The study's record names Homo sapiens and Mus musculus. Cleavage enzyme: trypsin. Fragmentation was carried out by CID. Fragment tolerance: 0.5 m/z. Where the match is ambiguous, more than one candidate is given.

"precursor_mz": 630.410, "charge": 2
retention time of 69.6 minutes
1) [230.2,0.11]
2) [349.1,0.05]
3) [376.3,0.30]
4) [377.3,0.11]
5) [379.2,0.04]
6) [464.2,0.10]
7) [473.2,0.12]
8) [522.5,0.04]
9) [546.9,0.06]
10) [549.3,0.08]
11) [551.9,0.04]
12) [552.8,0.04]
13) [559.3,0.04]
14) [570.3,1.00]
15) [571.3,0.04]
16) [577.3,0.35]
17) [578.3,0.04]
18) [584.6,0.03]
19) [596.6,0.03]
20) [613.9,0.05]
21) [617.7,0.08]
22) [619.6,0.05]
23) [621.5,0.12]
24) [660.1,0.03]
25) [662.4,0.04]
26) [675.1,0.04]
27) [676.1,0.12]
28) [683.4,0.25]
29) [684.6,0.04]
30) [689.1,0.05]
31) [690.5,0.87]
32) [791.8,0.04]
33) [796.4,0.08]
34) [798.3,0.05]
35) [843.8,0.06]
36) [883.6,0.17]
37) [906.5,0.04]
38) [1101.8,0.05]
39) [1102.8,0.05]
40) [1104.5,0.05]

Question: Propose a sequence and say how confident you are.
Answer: (tmt)-FSILPPK(tmt)
Assignment confidence: 0.99

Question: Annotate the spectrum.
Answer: a1 at 349.1, y1 at 376.3, b2 at 464.2, y2 at 473.2, a3 at 549.3, b3-H2O at 559.3, y3 at 570.3, y3 13C at 571.3, b3 at 577.3, b3 13C at 578.3, precursor-H2O 2+ at 621.5, a4 at 662.4, y4 at 683.4, y4 13C at 684.6, b4 at 690.5, y5 at 796.4, y6 at 883.6